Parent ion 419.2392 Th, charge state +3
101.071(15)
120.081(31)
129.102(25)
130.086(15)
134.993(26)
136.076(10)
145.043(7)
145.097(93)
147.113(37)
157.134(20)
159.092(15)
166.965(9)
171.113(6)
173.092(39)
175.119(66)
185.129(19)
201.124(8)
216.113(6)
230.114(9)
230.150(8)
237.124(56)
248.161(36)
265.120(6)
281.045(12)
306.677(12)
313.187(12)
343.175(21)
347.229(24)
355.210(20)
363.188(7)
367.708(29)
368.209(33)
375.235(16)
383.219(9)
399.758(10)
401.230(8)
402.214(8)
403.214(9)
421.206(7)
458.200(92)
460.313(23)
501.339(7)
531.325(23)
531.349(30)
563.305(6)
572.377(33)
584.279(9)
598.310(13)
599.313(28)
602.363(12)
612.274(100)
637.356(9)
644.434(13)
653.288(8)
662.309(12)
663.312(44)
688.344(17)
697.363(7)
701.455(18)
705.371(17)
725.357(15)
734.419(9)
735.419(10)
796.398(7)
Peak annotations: y1 +K at 147.113; y2 +T at 248.161; y3 +V at 347.229; y4 +L at 460.313; y5 +A at 531.349; y6 +L at 644.434; y7 +G at 701.455; y8²⁺ +P at 399.758; b3 +RGE at 343.175; b4 +D at 458.200; b6 +PG at 612.274; b7 +L at 725.357; b8 +A at 796.398; y1-H2O at 129.102; y1-NH3 at 130.086; y2-H2O at 230.150; a6 at 584.279; a7 at 697.363
Putative IDs:
#1 RGEDPGLALVTK - 0.99
Mods: none
Molecular formula: C54H94N16O18
Calculated mass: 1254.6932 Da
Explained intensity: 36%
Backbone bonds with an ion: 9 of 11
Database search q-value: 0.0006
Precursor neutral mass: 1254.696 Da

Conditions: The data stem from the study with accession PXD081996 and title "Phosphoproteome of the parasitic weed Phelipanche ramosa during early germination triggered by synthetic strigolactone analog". Sample details: organism: Phelipanche ramosa; material: seeds. Digestion was done with trypsin. Acquired on Orbitrap Exploris 240 with HCD.